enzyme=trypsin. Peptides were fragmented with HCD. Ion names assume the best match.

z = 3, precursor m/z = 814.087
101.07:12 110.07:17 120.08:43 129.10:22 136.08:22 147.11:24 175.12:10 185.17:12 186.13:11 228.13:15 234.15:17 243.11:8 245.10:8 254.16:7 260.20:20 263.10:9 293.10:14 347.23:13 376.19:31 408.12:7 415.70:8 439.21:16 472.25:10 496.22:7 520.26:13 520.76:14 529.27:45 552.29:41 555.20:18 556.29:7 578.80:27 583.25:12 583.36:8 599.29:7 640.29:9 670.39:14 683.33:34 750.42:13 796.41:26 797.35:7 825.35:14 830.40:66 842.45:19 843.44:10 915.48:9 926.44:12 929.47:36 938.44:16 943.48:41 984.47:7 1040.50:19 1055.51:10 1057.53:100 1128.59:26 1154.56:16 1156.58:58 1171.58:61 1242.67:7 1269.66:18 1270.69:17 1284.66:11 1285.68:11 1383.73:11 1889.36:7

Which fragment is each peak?
101.07 [imm(Q)]; 110.07 [imm(H)]; 120.08 [imm(F)]; 129.10 [y1-H2O]; 147.11 [y1]; 228.13 [int IN]; 234.15 [y2]; 243.11 [int NQ]; 254.16 [b2]; 347.23 [y3]; 415.70 [b6++]; 472.25 [b7++]; 520.26 [b8-H2O++]; 520.76 [b8-NH3++]; 529.27 [b8++]; 578.80 [b9++]; 583.36 [y5]; 670.39 [y6]; 683.33 [b5]; 830.40 [b6]; 842.45 [y8]; 915.48 [a7]; 926.44 [b7-NH3]; 929.47 [y9]; 943.48 [b7]; 1040.50 [b8-NH3]; 1057.53 [b8]; 1128.59 [a9]; 1154.56 [y11-NH3]; 1156.58 [b9]; 1171.58 [y11]; 1269.66 [b10]; 1284.66 [y12]; 1383.73 [b11]

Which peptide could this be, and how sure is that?
* RPWNEFINVINQSGDSHVISK	very high, 99%

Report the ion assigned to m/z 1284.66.
That peak, m/z 1284.66, is y12: the last 12 residues (INQSGDSHVISK), charge 1+.

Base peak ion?
What appears at m/z 1057.53 is b8, namely the first 8 residues (RPWNEFIN), charge 1+.

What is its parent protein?
ATPase synthesis protein 25, mitochondrial (ATP25, Q03153), residues 542 to 562.